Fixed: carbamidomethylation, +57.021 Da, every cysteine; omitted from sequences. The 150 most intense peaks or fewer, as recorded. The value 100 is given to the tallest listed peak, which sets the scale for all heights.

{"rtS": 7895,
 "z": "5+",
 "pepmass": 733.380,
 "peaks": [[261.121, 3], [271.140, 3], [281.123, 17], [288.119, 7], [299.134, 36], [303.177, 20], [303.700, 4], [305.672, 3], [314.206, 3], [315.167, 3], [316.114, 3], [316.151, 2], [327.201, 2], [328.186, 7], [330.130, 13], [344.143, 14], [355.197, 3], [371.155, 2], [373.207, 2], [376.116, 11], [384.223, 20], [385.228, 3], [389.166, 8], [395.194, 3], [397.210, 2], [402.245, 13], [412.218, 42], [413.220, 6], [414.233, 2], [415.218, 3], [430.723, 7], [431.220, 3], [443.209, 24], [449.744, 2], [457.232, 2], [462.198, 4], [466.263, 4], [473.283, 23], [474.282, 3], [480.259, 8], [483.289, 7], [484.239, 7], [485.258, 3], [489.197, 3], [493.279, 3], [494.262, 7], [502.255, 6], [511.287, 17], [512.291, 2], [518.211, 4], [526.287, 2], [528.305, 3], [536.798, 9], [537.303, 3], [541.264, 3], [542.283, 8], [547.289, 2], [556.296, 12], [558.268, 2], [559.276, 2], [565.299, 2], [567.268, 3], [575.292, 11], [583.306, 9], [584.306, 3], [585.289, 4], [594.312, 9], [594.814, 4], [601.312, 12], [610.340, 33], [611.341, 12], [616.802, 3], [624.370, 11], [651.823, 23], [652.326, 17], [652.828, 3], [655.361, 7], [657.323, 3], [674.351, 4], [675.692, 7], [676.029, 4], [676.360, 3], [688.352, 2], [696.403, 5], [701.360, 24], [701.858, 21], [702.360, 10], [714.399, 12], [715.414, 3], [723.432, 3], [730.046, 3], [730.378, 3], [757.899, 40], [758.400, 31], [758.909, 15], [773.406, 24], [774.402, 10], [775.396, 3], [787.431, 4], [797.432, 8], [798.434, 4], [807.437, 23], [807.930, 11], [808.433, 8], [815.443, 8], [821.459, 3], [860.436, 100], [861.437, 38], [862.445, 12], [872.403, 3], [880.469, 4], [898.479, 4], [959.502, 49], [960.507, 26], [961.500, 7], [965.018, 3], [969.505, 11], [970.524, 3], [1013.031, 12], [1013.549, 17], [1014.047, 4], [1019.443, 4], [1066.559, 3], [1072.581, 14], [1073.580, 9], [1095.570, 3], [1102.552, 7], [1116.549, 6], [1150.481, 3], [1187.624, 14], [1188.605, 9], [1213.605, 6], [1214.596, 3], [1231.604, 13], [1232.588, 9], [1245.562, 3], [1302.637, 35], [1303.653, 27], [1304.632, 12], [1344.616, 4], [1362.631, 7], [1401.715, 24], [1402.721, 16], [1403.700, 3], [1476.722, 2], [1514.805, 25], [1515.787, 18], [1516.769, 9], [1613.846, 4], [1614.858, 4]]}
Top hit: VITETGLTTADEMLYPSNLVLVDDLVSYHAVGAR
Confidence in the match: almost certain, 99%
Calculated mass: 3661.8549 Da; Intensity explained: 76%; Bond coverage: 23 of 33; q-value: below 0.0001; Protein: Phospho-2-dehydro-3-deoxyheptonate aldolase (IGS65_009270, A0AAX1K274); Order not fixed by the main ion series: I2-T3, E4-G6, T9-D11, P16-L19, G32-R34
What each peak is: y3 = 303.177 | y4 = 402.245 | y5 = 473.283 | y6 = 610.340 | y6++ = 305.672 | y7 = 773.406 | y8 = 860.436 | y8++ = 430.723 | y9 = 959.502 | y9++ = 480.259 | y10 = 1072.581 | y10++ = 536.798 | y11 = 1187.624 | y11++ = 594.312 | y12 = 1302.637 | y12++ = 651.823 | y13 = 1401.715 | y13++ = 701.360 | y14 = 1514.805 | y14++ = 757.899 | y15 = 1613.846 | y15++ = 807.437 | y19++ = 1013.031 | y19+++ = 675.692 | y20+++ = 730.046 | y33+++ = 1188.605 | b3 = 314.206 | b6 = 601.312 | b7 = 714.399 | b8 = 815.443 | b11 = 1102.552 | b12 = 1231.604 | b13 = 1362.631 | b5-H2O = 526.287 | b6-H2O = 583.306 | b7-H2O = 696.403 | b8-H2O = 797.432 | b9-H2O = 898.479 | b10-H2O = 969.505 | b12-H2O = 1213.605 | b13-H2O = 1344.616 | int YP = 261.121 | int PSN-H2O = 281.123 | int ETG = 288.119 | int PSN = 299.134 | int SNL = 315.167 | int ADE = 316.114 | int NLV = 327.201 | int LVD = 328.186 | int VDD = 330.130 | int DDL = 344.143 | int TGLT = 373.207 | int DEM = 376.116 | int TETG = 389.166 | int PSNL = 412.218 | int SNLV = 414.233 | int DLVS = 415.218 | int LVDD = 443.209 | int YPSN = 462.198 | int DEML = 489.197 | int PSNLV = 511.287 | int PSNLVL = 624.370 | int PSNL isotope = 413.220 | y8++ isotope = 431.220 | y5 isotope = 474.282 | int PSNLV isotope = 512.291 | y10++ isotope = 537.303 | b6-H2O isotope = 584.306 | y11++ isotope = 594.814 | y6 isotope = 611.341 | y12++ isotope = 652.326 | y12++ 2nd isotope = 652.828 | y19+++ isotope = 676.029 | y19+++ 2nd isotope = 676.360 | y13++ isotope = 701.858 | y13++ 2nd isotope = 702.360 | y20+++ isotope = 730.378 | y14++ isotope = 758.400 | b8-H2O isotope = 798.434 | y8 isotope = 861.437 | y8 2nd isotope = 862.445 | y9 isotope = 960.507 | y10 isotope = 1073.580 | y13 isotope = 1402.721 | y15 isotope = 1614.858

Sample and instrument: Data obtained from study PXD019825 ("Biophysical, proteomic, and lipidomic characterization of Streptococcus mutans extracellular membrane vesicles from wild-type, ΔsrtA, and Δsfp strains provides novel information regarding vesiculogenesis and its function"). This one is from Streptococcus mutans serotype C. Sample conditions: material: cytoplasmic membrane; medium: Terleckyj defined medium; genotype: srtA deletion. The digest was prepared with trypsin. Tandem mass spectra were obtained on Q Exactive HF.